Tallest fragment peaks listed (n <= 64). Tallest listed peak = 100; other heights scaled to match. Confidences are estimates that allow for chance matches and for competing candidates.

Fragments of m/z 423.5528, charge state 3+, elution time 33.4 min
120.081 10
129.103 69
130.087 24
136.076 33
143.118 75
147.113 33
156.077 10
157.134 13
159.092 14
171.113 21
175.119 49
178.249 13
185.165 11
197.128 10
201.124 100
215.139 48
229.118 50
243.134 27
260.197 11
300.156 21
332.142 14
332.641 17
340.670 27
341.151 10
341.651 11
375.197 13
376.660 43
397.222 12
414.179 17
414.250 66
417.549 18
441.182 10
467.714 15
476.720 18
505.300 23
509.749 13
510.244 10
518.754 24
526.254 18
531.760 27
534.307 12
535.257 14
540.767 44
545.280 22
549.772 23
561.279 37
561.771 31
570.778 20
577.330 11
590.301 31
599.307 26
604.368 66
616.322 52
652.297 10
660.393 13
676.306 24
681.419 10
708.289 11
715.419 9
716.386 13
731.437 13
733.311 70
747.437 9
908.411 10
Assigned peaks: [(147.11, "y_1+"), (549.77, "y_9++"), (599.31, "y_10++"), (171.11, "b_2+"), (300.16, "b_3+"), (561.77, "b_10++"), (129.10, "y_1-H2O+"), (130.09, "y_1-NH3+"), (652.30, "y_5-H2O+"), (540.77, "y_9-H2O++"), (590.30, "y_10-H2O++"), (143.12, "a_2+"), (417.55, "prec-H2O+++")]
Top candidate: AVETVVDEIKK plus a calcium ion in place of two protons (+37.947 Da), site not determined - 0.30

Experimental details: The sample originates from Moorella thermoacetica ATCC 39073. Sample conditions: strain: ATCC 39073. Digestion was done with trypsin. MS2 spectra: HCD, acquired on Orbitrap Fusion Lumos.